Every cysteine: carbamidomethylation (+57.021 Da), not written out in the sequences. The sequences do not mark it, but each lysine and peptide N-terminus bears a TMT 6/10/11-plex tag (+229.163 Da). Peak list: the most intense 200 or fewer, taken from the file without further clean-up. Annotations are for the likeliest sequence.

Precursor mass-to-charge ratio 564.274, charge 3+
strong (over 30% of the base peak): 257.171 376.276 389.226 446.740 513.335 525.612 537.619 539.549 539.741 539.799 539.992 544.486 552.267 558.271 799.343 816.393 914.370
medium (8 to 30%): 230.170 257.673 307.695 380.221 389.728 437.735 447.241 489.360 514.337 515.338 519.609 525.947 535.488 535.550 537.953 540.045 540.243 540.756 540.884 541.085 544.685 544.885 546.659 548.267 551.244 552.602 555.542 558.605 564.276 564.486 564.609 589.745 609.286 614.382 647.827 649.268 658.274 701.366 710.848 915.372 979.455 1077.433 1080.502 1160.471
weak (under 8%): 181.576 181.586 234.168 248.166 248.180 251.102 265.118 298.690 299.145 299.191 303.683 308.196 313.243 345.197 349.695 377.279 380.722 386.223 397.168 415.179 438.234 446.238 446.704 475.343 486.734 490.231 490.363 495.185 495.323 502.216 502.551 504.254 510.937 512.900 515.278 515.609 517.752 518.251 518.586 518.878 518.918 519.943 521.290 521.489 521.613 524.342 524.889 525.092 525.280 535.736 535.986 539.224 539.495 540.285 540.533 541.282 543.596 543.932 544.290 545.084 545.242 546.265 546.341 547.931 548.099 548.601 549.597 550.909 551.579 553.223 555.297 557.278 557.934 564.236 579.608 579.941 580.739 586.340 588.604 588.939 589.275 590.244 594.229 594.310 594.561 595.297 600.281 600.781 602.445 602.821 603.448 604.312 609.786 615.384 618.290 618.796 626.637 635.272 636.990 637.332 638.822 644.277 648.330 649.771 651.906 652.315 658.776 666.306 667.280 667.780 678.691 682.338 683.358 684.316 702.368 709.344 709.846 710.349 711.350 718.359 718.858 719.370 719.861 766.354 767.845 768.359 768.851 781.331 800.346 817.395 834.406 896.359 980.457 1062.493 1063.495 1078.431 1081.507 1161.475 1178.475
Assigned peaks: tag ion = 230.170, y2++ = 257.171, y2++ iso1 = 257.673, internal-YT = 265.118, y3-H2O++ = 298.690, y3++ = 307.695, y3++ iso1 = 308.196, y1+ = 376.276, y1+ iso1 = 377.279, y4-H2O++ = 380.221, y4-H2O++ iso1 = 380.722, b2-H3PO4+ = 386.223, y4++ = 389.226, y4++ iso1 = 389.728, b1+ = 397.168, y5-H2O++ = 437.735, y5-H2O++ iso1 = 438.234, y5++ = 446.740, y5++ iso1 = 447.241, y2-H2O+ = 495.323, y6++ = 504.254, y2+ = 513.335, y2+ iso1 = 514.337, b3-H2O+ = 553.223, prec-H2O+++ = 558.271, prec-H2O+++ iso1 = 558.605, prec+++ = 564.276, prec+++ iso1 = 564.609, b4-H3PO4+ = 586.340, y8++ = 604.312, b9-H3PO4++ = 609.286, b9-H3PO4++ iso1 = 609.786, y3+ = 614.382, y3+ iso1 = 615.384, y9-H2O++ = 638.822, y9++ = 647.827, y9++ iso1 = 648.330, b9-H2O++ = 649.268, b9-H2O++ iso1 = 649.771, b9++ = 658.274, b9++ iso1 = 658.776, b4-H2O+ = 666.306, b4+ = 684.316, b5-H3PO4+ = 701.366, b5-H3PO4+ iso1 = 702.368, b5-H2O+ = 781.331, b5+ = 799.343, b5+ iso1 = 800.346, b6-H3PO4+ = 816.393, b6-H3PO4+ iso1 = 817.395, b6-H2O+ = 896.359, b6+ = 914.370, b6+ iso1 = 915.372, b7-H3PO4+ = 979.455, b7-H3PO4+ iso1 = 980.457, b7+ = 1077.433, b7+ iso1 = 1078.431, b8-H3PO4+ = 1080.502, b8-H3PO4+ iso1 = 1081.507, b8-H2O+ = 1160.471, b8-H2O+ iso1 = 1161.475, b8+ = 1178.475
Interpretation: S[+79.9663]SSLDDYTHK - 95%
PTMs: phosphorylation on S1
Calculated monoisotopic mass: 1689.8017 Da
Protein match: phosphatidate phosphatase (PF3D7_0303200, O77317)
Location: 658-667
Neutral mass: 1689.800 Da
Specificity: one end was not made by the enzyme

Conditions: The sample analysed here came from Plasmodium falciparum 3D7. The sample was digested using trypsin. For these measurements the instrument was Orbitrap Eclipse and fragmentation was done by CID.